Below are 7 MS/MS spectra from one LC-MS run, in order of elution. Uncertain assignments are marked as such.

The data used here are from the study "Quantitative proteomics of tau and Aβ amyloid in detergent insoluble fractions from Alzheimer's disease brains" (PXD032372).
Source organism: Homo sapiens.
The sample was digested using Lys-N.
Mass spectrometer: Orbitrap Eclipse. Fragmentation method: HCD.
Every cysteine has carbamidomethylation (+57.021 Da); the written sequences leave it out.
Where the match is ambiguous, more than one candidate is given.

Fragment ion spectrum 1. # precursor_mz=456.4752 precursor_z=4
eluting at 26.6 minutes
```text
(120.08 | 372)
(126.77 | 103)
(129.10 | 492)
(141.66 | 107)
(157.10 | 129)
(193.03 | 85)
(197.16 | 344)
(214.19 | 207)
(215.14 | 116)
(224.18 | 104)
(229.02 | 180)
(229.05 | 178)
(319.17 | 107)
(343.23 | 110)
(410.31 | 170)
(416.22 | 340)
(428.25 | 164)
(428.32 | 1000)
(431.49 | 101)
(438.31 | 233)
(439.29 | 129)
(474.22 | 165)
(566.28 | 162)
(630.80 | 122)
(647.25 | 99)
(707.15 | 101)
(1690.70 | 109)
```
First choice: KESSSHHPGIAEFPSRG, 90%
Peaks accounted for: imm. F at 120.08, y_3 at 319.17, y_4 at 416.22, b_9^2 at 474.22, b_11^2 at 566.28, b_12^2 at 630.80

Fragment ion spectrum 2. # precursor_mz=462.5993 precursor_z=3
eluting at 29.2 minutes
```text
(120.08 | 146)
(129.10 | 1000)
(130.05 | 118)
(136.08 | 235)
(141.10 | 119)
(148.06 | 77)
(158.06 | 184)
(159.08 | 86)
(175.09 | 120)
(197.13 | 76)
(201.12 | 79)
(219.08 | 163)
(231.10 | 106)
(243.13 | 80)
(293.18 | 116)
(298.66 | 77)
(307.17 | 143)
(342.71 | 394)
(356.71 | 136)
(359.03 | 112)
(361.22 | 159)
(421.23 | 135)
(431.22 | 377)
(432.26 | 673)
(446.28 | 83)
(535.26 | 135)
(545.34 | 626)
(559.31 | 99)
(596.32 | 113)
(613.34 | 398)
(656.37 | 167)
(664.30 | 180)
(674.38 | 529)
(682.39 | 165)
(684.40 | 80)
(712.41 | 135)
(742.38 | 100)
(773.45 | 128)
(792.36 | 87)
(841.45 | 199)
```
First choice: KRQAEVELASRV, 90%
Peaks accounted for: internal AS at 159.08, internal EL at 243.13, b_5-NH3^2 at 298.66, b_5^2 at 307.17, b_6^2 at 356.71, y_3 at 361.22, b_7^2 at 421.23, y_4 at 432.26, y_5 at 545.34, b_5-NH3 at 596.32, b_5 at 613.34, y_6-H2O at 656.37, y_6 at 674.38, b_6 at 712.41, y_7 at 773.45, b_7 at 841.45

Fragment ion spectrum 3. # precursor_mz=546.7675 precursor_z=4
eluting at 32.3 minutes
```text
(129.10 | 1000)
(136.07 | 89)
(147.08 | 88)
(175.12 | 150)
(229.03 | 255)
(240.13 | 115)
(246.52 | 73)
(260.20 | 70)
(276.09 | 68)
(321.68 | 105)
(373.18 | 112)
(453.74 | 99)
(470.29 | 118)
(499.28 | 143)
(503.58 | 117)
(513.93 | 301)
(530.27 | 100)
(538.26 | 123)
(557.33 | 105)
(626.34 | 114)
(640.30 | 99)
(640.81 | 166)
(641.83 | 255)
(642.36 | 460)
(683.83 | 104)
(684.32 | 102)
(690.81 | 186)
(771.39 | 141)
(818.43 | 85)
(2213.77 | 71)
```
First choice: KELVSSSSSGSDSDSEVDKKL, 90%
Peaks accounted for: b_2-H2O at 240.13, y_2 at 260.20, b_4 at 470.29, b_5 at 557.33, y_12^2 at 640.30, y_13^2 at 683.83, b_8 at 818.43

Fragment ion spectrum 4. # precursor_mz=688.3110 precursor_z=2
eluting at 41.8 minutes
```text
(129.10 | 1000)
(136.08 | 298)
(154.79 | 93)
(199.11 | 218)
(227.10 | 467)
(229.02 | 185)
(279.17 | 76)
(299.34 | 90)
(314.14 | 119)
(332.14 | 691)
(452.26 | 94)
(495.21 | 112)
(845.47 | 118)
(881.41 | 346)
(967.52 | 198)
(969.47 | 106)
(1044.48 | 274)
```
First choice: KTFTCTAAYPES, 60%
Peaks accounted for: imm. Y at 136.08, internal PE-CO at 199.11, internal PE at 227.10, y_3-H2O at 314.14, y_3 at 332.14, y_4 at 495.21, b_8 at 881.41, b_9 at 1044.48

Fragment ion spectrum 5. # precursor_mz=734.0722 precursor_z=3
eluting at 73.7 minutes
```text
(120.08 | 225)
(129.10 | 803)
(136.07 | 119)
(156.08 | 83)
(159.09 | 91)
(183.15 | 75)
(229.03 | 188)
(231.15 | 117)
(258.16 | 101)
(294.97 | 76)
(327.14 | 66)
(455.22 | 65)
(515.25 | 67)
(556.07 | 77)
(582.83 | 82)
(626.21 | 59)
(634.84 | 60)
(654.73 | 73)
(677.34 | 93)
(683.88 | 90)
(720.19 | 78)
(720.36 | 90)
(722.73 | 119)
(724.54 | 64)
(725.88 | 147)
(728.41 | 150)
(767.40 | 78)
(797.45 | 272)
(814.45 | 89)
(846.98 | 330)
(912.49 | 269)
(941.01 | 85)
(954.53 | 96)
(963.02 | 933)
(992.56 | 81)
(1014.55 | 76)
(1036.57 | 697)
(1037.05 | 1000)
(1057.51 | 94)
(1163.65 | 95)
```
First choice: KFTMVQVWPVRQVRPVTE, 90%
Peaks accounted for: imm. F at 120.08, imm. W at 159.09, b_2-H2O at 258.16, y_11^2 at 683.88, precursor-NH3^3 at 728.41, y_13^2 at 797.45, y_14^2 at 846.98, y_15^2 at 912.49, y_16-NH3^2 at 954.53, y_16^2 at 963.02, y_17^2 at 1036.57, y_10-NH3 at 1163.65

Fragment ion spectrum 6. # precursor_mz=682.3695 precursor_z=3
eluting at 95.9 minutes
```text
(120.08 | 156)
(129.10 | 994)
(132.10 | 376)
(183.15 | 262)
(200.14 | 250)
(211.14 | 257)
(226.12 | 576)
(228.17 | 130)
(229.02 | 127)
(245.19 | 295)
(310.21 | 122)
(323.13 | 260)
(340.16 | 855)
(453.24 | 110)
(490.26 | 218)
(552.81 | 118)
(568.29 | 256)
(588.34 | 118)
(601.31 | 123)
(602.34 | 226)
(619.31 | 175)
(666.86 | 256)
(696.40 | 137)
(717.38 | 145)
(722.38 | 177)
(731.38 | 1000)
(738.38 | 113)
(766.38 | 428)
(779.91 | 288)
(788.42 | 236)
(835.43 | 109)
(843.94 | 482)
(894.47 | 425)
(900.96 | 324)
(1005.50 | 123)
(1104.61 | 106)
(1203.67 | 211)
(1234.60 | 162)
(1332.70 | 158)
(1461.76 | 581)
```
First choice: KVFDEFKPLVEEPQNLI, 99%
Peaks accounted for: imm. F at 120.08, y_1 at 132.10, b_2-NH3 at 211.14, internal PQ at 226.12, b_2 at 228.17, y_2 at 245.19, internal PLV at 310.21, internal PQN at 340.16, internal PQNL at 453.24, b_4 at 490.26, b_9^2 at 552.81, internal PLVEE at 568.29, b_10^2 at 602.34, b_5 at 619.31, b_11^2 at 666.86, b_12-H2O^2 at 722.38, b_12^2 at 731.38, a_6 at 738.38, b_6 at 766.38, b_13^2 at 779.91, b_14-NH3^2 at 835.43, b_14^2 at 843.94, b_7 at 894.47, b_15^2 at 900.96, b_9 at 1104.61, b_10 at 1203.67, b_12 at 1461.76

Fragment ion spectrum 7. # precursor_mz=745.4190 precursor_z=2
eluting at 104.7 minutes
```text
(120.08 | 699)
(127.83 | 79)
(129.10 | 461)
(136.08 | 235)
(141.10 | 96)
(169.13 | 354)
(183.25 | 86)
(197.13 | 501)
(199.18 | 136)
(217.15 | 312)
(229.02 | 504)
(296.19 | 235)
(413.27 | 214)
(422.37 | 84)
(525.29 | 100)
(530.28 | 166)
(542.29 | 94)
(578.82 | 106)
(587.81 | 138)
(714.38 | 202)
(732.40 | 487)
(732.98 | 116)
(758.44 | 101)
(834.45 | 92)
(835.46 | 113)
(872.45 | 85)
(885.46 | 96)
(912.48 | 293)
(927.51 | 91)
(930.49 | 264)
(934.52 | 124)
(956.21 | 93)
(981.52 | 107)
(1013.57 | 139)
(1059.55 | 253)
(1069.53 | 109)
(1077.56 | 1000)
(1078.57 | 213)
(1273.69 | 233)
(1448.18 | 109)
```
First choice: KEM(ox)LTLPTFPVVV, 90%
Peaks accounted for: imm. F at 120.08, internal PV-CO at 169.13, internal PV at 197.13, y_2 at 217.15, internal PVV at 296.19, y_4 at 413.27, b_9-H2O^2 at 530.28, b_10-H2O^2 at 578.82, b_10^2 at 587.81, b_6-H2O at 714.38, b_6 at 732.40, y_7 at 758.44, b_8-H2O at 912.48, b_8 at 930.49, b_9-CH4SO at 1013.57, b_9-H2O at 1059.55, b_9 at 1077.56, b_11 at 1273.69